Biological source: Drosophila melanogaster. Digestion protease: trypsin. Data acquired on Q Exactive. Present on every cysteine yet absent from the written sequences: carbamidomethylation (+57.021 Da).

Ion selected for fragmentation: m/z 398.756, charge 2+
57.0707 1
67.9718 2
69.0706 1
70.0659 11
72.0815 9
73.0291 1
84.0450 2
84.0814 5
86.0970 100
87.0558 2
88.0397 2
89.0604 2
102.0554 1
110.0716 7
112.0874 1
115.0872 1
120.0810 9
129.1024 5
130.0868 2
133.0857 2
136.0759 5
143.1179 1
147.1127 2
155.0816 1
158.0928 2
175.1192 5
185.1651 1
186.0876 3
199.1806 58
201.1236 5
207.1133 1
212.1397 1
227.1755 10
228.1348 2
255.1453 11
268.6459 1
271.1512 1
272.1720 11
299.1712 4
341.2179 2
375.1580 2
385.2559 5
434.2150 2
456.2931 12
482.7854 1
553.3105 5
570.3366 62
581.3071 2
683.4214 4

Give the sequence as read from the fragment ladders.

For the precursor at m/z 398.756 in charge state 2+, the neutral mass is 795.497 Da.

From the C-terminus, the y series, with water plus one proton (19.018) as its origin:
y1 175.1192: +156.1014 = R
y2 272.1720: +97.0528 = P
y3 385.2559: +113.0839 = L/I
y4 456.2931: +71.0372 = A
y5 570.3366: +114.0435 = N
y6 683.4214: +113.0848 = L/I
What remains between the final y ion and the whole peptide (MH+)? 113.08 = L/I

For the b series, read from the N-terminus and start from a proton (1.007):
b2 227.1755: +226.1682 = perhaps L/I + L/I
b3 341.2179: +114.0424 = N

Spectrum assigned to LINAIPR (calc. 795.497 Da). The steps do not tell L from I, so the letters chosen there are not shown by the ladders.

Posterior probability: 0.99
Marked peaks: 86.0970 [immonium L/I], 570.3366 [y5], 199.1806 [a2], 456.2931 [y4], 70.0659 [immonium P], 255.1453 [y2-NH3], 272.1720 [y2], 227.1755 [b2], 175.1192 [y1], 385.2559 [y3], 553.3105 [y5-NH3], 683.4214 [y6], 299.1712 [int(INA)], 186.0876 [int(NA)], 87.0558 [immonium N], 341.2179 [b3], 158.0928 [y1-NH3], 228.1348 [int(IN)], 112.0874 [immonium R-NH3]